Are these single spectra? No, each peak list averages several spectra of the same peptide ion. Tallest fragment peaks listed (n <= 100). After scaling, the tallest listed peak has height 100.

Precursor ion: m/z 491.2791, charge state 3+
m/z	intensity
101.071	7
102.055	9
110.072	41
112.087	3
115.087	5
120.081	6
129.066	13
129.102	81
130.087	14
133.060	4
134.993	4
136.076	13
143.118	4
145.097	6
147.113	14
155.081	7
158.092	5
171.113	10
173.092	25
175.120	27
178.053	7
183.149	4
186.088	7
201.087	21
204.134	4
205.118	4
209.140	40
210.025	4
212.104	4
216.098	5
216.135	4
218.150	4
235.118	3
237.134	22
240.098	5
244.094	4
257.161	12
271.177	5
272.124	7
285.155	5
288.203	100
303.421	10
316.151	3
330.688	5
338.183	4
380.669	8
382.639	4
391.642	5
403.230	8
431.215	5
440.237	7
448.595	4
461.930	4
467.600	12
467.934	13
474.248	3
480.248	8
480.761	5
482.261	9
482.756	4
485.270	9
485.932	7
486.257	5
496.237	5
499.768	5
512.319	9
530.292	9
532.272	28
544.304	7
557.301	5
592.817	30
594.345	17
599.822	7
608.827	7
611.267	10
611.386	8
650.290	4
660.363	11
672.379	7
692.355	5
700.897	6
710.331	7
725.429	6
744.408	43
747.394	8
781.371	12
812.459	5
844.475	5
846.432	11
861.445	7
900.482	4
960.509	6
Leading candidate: AGGVKVVNSKEDIR 0.99
Theoretical neutral mass: 1470.8154 Da
Bonds covered: 13 of 13
From protein: Succinate--CoA ligase [ADP-forming] subunit beta (sucC, P0A836)
Residues whose order the peaks leave open: none
Assignments: 175.12 [y1], 288.20 [y2], 403.23 [y3], 532.27 [y4], 660.36 [y5], 330.69 [y5++], 747.39 [y6], 861.45 [y7], 960.51 [y8], 480.76 [y8++], 530.29 [y9++], 594.35 [y10++], 672.38 [y12++], 448.60 [y12+++], 700.90 [y13++], 467.60 [y13+++], 129.07 [b2], 186.09 [b3], 285.16 [b4], 512.32 [b6], 611.39 [b7], 725.43 [b8], 812.46 [b9], 592.82 [b12++], 271.18 [y2-NH3], 101.07 [a2], 158.09 [a3], 257.16 [a4], 485.27 [precursor-H2O+++], 486.26 [int. KEDI], 102.06 [imm. E], 112.09 [imm. R-NH3], 467.93 [y13+++ iso1]

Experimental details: The specimen is from Escherichia coli. The method of fragmentation was HCD.